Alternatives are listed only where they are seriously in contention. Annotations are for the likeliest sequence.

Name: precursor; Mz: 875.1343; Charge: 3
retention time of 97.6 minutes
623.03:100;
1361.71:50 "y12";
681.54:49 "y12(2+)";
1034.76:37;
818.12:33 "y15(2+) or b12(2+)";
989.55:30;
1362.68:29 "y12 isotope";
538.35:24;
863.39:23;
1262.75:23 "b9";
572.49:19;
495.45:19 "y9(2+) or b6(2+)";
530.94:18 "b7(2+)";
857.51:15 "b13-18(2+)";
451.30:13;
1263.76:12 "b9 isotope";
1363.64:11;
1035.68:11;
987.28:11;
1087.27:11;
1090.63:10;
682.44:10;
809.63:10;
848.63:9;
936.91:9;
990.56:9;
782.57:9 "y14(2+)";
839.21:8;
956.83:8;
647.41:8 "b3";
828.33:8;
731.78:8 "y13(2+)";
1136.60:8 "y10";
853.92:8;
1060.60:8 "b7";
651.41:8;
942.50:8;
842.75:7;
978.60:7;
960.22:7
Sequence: [TMTpro]-GWVTQIATTPQFPDMILSASR - 90%
Modifications: a TMTpro tag on the N-terminus
Explained intensity: 41%
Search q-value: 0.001
Taxon: Homo sapiens
Precursor neutral mass: 2622.381 Da
Peptide ends: one end was not made by the enzyme
Order taken from the database: G1-V3, T4-A7, P10-Q11, F12-R21

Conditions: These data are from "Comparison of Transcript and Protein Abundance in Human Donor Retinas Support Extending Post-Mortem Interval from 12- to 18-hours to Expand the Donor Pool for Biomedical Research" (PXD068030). The origin of the sample is Homo sapiens. Sample details: material: retina (macular punch inferior to fovea); mixed in multiplex: post-mortem interval 12 h and 18 h, 7 donors; fraction: high pH fraction 33% acetonitrile. Cleaved with trypsin. Acquisition details: instrument Orbitrap Eclipse, fragmentation CID. Expect fragment mass errors of up to 0.5 m/z.